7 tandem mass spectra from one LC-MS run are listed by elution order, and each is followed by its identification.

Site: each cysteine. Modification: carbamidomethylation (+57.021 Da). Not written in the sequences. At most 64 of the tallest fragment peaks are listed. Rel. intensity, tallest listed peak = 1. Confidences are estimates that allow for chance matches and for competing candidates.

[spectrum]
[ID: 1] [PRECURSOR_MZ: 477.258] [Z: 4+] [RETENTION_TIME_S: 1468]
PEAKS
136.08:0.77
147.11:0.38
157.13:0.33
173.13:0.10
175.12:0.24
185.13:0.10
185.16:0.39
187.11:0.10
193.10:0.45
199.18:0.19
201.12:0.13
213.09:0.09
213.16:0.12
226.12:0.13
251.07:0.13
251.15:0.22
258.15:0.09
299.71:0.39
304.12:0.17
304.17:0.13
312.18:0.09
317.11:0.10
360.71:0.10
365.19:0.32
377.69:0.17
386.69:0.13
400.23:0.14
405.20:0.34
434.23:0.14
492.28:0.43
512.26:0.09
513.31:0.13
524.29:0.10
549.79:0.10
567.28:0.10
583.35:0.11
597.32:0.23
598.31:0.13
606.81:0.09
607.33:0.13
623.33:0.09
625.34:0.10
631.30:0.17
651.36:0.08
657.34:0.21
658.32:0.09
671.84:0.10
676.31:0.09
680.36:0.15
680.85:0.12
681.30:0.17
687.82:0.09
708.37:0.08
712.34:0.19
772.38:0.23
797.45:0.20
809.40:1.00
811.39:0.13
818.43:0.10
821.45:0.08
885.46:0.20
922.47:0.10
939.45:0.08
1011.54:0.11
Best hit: VLARPQATM[Oxidation]LPDMYRK
Estimated confidence: good
Alternative assignments: -
Formula: C83H140N24O23S2
What each peak is: 809.40: y6, 136.08: immonium Y, 185.16: a2, 147.11: y1, 405.20: y6²⁺, 597.32: y4, 712.34: y5, 213.16: b2, 922.47: y7

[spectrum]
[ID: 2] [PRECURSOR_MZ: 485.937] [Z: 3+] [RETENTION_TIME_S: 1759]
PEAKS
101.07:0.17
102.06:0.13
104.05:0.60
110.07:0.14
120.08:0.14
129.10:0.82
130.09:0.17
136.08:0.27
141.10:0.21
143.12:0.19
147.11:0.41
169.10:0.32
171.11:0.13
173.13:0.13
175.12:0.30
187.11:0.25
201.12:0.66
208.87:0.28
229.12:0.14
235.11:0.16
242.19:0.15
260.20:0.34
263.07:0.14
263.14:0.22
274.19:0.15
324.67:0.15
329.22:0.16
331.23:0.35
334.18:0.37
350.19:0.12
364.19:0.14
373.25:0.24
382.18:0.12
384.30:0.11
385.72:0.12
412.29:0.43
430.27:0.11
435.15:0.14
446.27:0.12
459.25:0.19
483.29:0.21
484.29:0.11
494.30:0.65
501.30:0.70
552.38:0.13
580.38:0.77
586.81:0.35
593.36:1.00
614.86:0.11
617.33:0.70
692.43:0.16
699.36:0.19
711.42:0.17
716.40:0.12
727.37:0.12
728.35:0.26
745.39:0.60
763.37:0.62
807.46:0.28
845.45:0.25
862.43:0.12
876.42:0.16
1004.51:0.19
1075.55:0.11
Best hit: KGLIPAMQDEVVR
Estimated confidence: firm
Alternative assignments: -
Formula: C63H110N18O19S
What each peak is: 580.38: b6, 617.33: y5, 745.39: y6, 104.05: immonium M, 412.29: b4, 169.10: b2-NH3, 175.12: y1, 728.35: y6-NH3, 373.25: y3, 141.10: b3-H2O²⁺, 711.42: b7, 101.07: immonium Q, 876.42: y7, 274.19: y2, 364.19: y6-H2O²⁺, 552.38: a6, 102.06: immonium E, 727.37: y6-H2O, 384.30: a4, 484.29: y4-H2O
Likely also present: KTVTAM[Oxidation]DVVYALK/3 at m/z 485.60, with 147.11: y1, 260.20: y2, 329.22: b3, 331.23: y3, 430.27: b4, 494.30: y4, 501.30: b5, 593.36: y5, 692.43: y6, 763.37: b7, 807.46: y7, 862.43: b8

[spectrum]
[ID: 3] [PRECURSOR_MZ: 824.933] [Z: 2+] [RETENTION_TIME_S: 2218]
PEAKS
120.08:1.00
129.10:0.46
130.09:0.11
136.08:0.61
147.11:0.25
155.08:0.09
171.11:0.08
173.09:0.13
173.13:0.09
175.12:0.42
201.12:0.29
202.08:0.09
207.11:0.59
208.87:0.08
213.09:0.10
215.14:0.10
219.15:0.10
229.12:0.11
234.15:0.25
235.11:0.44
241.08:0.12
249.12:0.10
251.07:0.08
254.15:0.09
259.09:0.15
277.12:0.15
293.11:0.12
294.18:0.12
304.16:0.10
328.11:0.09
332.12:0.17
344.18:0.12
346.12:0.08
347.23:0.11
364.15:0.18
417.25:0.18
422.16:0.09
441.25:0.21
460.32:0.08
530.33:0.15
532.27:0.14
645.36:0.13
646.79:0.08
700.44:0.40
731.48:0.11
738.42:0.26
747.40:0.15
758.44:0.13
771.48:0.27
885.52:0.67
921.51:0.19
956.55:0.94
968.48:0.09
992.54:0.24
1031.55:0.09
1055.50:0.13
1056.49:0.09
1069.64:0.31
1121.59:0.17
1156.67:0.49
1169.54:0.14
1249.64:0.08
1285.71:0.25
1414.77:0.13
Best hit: AYEESLANAGLILER
Estimated confidence: firm
Alternative assignments: -
Formula: C72H117N19O25
What each peak is: 956.55: y9, 885.52: y8, 136.08: immonium Y, 207.11: a2, 1156.67: y11, 235.11: b2, 175.12: y1, 700.44: y6, 1069.64: y10, 201.12: int. SL, 771.48: y7, 1285.71: y12, 417.25: y3, 364.15: b3, 530.33: y4, 259.09: int. EE, 1414.77: y13, 241.08: int. EE-H2O, 293.11: int. YE, 304.16: y2, 328.11: int. EES-H2O, 422.16: int. YEE, 173.13: int. SL-CO, 346.12: int. EES, 171.11: int. GL

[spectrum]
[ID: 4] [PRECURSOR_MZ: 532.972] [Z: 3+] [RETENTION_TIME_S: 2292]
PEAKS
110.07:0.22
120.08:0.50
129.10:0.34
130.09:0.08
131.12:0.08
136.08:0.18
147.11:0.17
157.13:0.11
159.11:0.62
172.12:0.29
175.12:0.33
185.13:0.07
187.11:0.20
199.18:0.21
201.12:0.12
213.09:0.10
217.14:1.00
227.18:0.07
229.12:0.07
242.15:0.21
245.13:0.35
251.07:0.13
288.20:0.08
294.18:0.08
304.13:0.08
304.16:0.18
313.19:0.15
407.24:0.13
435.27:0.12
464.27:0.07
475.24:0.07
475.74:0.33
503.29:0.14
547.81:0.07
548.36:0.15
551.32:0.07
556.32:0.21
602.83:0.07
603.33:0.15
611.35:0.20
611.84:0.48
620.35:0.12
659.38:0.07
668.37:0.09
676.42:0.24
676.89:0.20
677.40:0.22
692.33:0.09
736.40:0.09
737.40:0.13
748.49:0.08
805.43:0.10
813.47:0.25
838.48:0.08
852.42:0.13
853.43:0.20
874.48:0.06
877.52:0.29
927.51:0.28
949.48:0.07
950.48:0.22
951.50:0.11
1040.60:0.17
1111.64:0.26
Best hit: MLIQALNHQLFIR
Estimated confidence: firm
Alternative assignments: -
Formula: C73H121N21O17S
What each peak is: 217.14: a2, 120.08: immonium F, 611.84: y10-NH3²⁺, 245.13: b2, 175.12: y1, 927.51: y7, 1111.64: y9, 813.47: y6, 676.42: y5, 110.07: immonium H, 677.40: y11²⁺ 13C, 199.18: int. LI-CO, 556.32: y9²⁺, 242.15: int. IQ, 676.89: y11²⁺, 1040.60: y8, 548.36: y4, 313.19: int. IQA, 407.24: y6²⁺, 620.35: y10²⁺, 435.27: y3, 157.13: int. AL-CO, 668.37: y11-NH3²⁺, 288.20: y2, 185.13: int. AL, 547.81: y9-NH3²⁺, 464.27: y7²⁺, 227.18: int. LI, 659.38: y5-NH3

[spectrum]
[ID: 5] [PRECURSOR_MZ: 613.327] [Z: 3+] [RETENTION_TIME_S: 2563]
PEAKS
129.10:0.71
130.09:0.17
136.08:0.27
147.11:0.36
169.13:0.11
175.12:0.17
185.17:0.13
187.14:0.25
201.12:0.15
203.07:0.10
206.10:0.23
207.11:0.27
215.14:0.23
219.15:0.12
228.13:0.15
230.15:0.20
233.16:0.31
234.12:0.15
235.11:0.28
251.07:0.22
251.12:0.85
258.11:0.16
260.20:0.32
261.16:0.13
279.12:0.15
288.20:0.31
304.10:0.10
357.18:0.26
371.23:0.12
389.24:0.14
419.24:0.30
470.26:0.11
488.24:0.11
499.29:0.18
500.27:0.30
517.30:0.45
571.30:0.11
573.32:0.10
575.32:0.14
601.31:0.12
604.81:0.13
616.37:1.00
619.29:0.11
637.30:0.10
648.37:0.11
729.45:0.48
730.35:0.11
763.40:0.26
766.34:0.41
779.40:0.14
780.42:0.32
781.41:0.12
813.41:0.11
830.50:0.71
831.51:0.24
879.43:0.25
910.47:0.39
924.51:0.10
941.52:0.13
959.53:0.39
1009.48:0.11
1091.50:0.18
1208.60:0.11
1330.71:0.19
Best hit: MFTKEEIETLVQEIK
Estimated confidence: firm
Alternative assignments: -
Formula: C82H136N18O27S
What each peak is: 616.37: y5, 251.12: a2, 129.10: y1-H2O, 830.50: y7, 729.45: y6, 517.30: y4, 766.34: b6, 959.53: y8, 147.11: y1, 260.20: y2, 500.27: y4-NH3, 357.18: int. VQE, 879.43: b7, 187.14: int. TL-CO, 215.14: int. TL, 230.15: int. TK, 1330.71: y11, 1091.50: b9-H2O, 499.29: y4-H2O, 130.09: y1-NH3, 258.11: int. QE, 279.12: b2, 228.13: int. VQ, 389.24: y3, 941.52: y8-H2O, 371.23: y3-H2O, 619.29: b5-H2O, 637.30: b5

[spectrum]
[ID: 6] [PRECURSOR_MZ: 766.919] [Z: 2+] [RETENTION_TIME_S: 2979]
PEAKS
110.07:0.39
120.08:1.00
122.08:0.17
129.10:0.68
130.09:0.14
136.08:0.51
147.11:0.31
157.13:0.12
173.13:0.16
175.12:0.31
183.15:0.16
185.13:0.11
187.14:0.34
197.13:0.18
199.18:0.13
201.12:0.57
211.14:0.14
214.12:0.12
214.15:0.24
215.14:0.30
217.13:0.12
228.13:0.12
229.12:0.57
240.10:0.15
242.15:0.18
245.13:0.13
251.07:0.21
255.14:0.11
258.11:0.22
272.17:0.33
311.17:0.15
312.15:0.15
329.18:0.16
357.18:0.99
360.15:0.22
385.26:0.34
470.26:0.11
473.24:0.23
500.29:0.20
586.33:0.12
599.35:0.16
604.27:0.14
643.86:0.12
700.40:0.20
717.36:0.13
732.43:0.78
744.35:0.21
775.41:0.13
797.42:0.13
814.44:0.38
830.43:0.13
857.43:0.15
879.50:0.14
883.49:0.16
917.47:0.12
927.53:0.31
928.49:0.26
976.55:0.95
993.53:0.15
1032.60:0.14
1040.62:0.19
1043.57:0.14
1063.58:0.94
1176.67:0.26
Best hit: VEQISPFPFDLIK
Estimated confidence: firm
Alternative assignments: -
Formula: C74H113N15O20
What each peak is: 120.08: immonium F, 357.18: b3, 976.55: y8, 1063.58: y9, 732.43: y6, 129.10: y1-H2O, 201.12: a2, 229.12: b2, 147.11: y1, 1176.67: y10, 214.15: int. QI-CO, 473.24: int. PFDL, 258.11: int. EQ, 360.15: int. PFD, 242.15: int. QI, 329.18: a3, 240.10: int. EQ-H2O, 130.09: y1-NH3, 879.50: y7, 717.36: int. PFPFDL, 245.13: int. PF, 643.86: y11-H2O²⁺, 217.13: int. PF-CO, 470.26: b4

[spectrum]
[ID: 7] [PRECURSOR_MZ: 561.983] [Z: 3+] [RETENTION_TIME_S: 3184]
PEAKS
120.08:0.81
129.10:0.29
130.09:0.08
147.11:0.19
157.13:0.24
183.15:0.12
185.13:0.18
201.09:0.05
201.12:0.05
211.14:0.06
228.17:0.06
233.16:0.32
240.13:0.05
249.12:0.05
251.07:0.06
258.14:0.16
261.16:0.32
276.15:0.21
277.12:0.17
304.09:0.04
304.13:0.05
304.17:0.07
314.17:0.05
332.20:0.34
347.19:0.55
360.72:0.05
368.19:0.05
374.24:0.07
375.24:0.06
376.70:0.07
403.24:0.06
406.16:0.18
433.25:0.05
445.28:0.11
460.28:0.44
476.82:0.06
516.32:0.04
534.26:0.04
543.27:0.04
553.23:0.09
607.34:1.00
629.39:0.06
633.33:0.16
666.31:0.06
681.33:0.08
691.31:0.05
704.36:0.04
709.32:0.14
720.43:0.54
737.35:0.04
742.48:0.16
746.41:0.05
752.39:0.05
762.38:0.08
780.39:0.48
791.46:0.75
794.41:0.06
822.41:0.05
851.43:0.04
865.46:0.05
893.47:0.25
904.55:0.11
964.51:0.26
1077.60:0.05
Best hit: VKFEEFLAIFLAEK
Estimated confidence: firm
Alternative assignments: -
Formula: C83H126N16O21
What each peak is: 607.34: y5, 120.08: immonium F, 791.46: y7, 347.19: y3, 720.43: y6, 780.39: b6, 460.28: y4, 332.20: int. FLA, 233.16: int. FL-CO, 261.16: int. FL, 129.10: y1-H2O, 964.51: b8, 893.47: b7, 157.13: int. LA-CO, 276.15: y2, 147.11: y1, 185.13: int. LA, 406.16: int. FEE, 277.12: int. FE, 633.33: b5, 258.14: y2-H2O, 445.28: int. FLAI, 904.55: y8, 553.23: int. FEEF, 762.38: b6-H2O, 130.09: y1-NH3, 374.24: int. IFL, 375.24: b3, 228.17: b2, 211.14: b2-NH3, 1077.60: b9, 249.12: int. FE-CO, 314.17: int. LAE, 201.09: int. AE, 752.39: a6, 360.72: y6²⁺, 534.26: int. KFEE

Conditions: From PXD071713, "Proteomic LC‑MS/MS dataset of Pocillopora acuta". The sample originates from Pocillopora acuta. The study asks which coral proteins change at the onset of metamorphosis, from swimming planula to the metamorphosis-committed settler (stage 4). Pools of larvae from distinct brooding Pocillopora acuta parent colonies were sampled at both stages to consider maternal carry-over effects. Conditions of this sample: material: whole larvae (pool of 10); time: planula larva. The protein sample was treated with trypsin for digestion. The instrument in this experiment was Q Exactive HF; ions were fragmented by HCD.